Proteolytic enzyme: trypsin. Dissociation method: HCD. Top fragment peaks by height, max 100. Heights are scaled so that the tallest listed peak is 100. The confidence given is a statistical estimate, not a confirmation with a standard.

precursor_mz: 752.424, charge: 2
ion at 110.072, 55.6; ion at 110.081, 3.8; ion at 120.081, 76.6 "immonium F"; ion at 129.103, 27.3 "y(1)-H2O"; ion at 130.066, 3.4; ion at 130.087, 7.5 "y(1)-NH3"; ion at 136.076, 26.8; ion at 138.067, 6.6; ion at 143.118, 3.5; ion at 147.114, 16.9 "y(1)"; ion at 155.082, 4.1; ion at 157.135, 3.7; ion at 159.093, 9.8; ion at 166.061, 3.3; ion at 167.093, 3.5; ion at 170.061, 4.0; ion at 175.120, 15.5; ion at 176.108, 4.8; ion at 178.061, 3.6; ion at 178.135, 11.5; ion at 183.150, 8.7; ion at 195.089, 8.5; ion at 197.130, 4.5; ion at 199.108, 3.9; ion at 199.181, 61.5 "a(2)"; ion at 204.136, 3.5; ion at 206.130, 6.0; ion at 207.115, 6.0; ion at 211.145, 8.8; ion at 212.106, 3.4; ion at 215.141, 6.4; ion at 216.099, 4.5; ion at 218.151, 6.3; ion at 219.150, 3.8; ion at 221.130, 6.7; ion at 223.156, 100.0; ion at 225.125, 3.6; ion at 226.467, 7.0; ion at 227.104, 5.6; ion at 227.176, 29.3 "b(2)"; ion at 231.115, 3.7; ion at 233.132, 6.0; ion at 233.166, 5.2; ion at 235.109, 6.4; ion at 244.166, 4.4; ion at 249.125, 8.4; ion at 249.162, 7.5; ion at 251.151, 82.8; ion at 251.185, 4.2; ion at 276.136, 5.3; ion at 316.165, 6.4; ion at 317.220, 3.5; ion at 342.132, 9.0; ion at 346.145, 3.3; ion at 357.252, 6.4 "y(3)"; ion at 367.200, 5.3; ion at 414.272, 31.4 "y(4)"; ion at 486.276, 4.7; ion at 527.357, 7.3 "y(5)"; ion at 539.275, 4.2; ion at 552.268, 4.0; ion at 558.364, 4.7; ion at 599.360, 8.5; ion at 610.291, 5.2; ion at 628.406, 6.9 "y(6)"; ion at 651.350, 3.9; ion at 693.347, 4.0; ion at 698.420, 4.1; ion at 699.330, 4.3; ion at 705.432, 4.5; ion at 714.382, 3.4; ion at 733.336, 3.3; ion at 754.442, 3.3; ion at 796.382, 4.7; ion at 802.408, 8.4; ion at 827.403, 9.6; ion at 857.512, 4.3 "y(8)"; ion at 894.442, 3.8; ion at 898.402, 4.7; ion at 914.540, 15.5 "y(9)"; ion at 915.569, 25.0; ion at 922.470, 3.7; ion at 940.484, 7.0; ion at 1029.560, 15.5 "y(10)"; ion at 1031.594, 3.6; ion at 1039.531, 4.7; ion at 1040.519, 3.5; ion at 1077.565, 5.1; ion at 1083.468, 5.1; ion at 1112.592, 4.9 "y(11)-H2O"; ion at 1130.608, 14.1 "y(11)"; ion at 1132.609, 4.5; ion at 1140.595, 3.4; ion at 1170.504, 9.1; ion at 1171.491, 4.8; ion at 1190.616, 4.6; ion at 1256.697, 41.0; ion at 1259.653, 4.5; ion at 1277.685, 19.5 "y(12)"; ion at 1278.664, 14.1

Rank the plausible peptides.
LIFTDGTQTLGPIK 99%

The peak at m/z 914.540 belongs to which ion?
m/z 914.540 is labelled y(9), which refers to the last 9 residues (GTQTLGPIK), charge 1+.

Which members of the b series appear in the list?
b2.